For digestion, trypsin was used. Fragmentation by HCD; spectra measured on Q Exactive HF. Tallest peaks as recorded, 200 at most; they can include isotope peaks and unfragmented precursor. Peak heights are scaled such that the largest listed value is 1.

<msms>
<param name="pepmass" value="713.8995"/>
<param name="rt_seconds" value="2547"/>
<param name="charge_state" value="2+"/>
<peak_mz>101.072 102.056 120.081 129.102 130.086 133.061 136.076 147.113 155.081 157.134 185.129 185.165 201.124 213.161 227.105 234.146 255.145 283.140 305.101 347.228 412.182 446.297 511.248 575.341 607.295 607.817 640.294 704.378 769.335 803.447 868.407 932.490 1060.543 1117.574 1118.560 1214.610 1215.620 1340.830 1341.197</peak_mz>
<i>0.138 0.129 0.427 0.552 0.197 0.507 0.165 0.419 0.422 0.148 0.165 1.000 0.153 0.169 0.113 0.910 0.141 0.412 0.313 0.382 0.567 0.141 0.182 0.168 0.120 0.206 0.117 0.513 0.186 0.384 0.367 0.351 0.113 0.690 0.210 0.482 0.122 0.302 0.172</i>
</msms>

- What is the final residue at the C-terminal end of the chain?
  Lysine (K).

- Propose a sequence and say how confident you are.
  LVPGQEVEEVISK
Certainty: good

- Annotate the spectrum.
  - 101.072: Imm-Q
- 102.056: Imm-E
- 129.102: y1-H2O+
- 130.086: y1-NH3+
- 147.113: y1+
- 155.081: int. PG
- 185.165: a2+
- 201.124: int. IS
- 213.161: b2+
- 234.146: y2+
- 283.140: int. PGQ
- 347.228: y3+
- 412.182: int. PGQE
- 446.297: y4+
- 511.248: int. PGQEV
- 575.341: y5+
- 607.817: y11++
- 640.294: int. PGQEVE
- 704.378: y6+
- 803.447: y7+
- 932.490: y8+
- 1060.543: y9+
- 1117.574: y10+
- 1214.610: y11+
- 1215.620: y11+ isotope